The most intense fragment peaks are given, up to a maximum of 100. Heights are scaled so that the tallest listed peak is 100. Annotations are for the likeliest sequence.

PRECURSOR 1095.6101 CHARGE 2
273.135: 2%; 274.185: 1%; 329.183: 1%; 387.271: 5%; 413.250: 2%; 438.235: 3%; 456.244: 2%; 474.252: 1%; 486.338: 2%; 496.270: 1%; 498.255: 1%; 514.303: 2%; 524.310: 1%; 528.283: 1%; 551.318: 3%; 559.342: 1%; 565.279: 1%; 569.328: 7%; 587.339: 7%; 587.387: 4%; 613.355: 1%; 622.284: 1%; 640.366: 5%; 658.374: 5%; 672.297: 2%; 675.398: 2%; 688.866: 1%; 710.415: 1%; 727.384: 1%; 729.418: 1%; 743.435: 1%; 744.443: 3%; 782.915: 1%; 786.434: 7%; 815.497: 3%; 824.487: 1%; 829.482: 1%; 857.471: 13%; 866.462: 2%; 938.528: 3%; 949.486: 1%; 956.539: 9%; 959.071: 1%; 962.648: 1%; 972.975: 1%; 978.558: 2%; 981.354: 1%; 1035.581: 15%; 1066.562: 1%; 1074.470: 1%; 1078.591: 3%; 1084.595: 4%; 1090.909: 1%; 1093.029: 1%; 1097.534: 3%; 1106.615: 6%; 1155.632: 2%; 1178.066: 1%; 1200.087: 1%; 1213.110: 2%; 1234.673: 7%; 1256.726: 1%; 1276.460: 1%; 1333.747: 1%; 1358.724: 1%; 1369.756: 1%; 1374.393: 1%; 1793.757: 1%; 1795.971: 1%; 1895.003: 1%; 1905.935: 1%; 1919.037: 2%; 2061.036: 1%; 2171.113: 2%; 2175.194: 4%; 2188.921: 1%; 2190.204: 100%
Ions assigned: 274.185 y2, 387.271 y3, 486.338 y4, 587.387 y5, 815.497 y7, 978.558 y8, 1035.581 y9, 1106.615 y10, 1234.673 y11, 1333.747 y12, 1919.037 y18, 474.252 b5, 587.339 b6, 658.374 b7, 786.434 b8, 857.471 b9, 956.539 b10, 1084.595 b11, 1155.632 b12, 456.244 b5-H2O, 569.328 b6-H2O, 640.366 b7-H2O, 938.528 b10-H2O, 559.342 a6, 2190.204 prec
Ranking:
#1 TGLTTLAQAVQAGYEVTVLVR: 0.99
Formula: C97H164N26O31
Monoisotopic mass: 2189.2056 Da
Mass error: +0.0 ppm
Share of listed intensity explained: 73%
Bonds covered: 15 of 20
From protein: Flavin reductase (NADPH) (Blvrb, Q923D2)
Location: 15-35
Taxon: Mus musculus
Neutral mass: 2189.206 Da

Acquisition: Species of origin: Mus musculus. Proteins were digested with trypsin. The instrument was timsTOF Pro. The software merged each recognised isotope cluster into one peak at charge 1.